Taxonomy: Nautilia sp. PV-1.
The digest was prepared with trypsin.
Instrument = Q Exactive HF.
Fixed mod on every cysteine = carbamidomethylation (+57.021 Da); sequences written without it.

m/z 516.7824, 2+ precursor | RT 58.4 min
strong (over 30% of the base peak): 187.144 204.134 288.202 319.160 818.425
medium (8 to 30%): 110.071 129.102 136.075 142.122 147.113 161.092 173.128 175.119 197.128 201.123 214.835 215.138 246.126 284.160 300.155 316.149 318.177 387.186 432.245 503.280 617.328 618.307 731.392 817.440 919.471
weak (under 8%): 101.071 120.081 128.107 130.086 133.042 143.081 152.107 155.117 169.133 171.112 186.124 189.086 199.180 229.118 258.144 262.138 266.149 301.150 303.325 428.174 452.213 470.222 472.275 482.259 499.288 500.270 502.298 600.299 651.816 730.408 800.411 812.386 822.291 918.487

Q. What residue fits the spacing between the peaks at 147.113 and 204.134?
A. Between the peaks lies a gap of 57.021, matching glycine (G), for which the residue mass is 57.021.

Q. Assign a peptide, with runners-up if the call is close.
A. ITSIDAIN[Deamidated]GK [very likely, 95%]

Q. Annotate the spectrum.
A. 129.102 [y1-H2O]; 130.086 [y1-NH3]; 147.113 [y1]; 161.092 [internal TS-CO]; 173.128 [internal SI-CO]; 186.124 [y2-H2O]; 187.144 [a2]; 189.086 [internal TS]; 197.128 [b2-H2O]; 201.123 [internal SI]; 204.134 [y2]; 215.138 [b2]; 229.118 [internal ID]; 284.160 [b3-H2O]; 300.155 [internal IDA]; 301.150 [y3-H2O]; 316.149 [internal SID]; 319.160 [y3]; 387.186 [internal SIDA]; 432.245 [y4]; 503.280 [y5]; 600.299 [y6-H2O]; 618.307 [y6]; 731.392 [y7]; 800.411 [y8-H2O]; 818.425 [y8]; 919.471 [y9]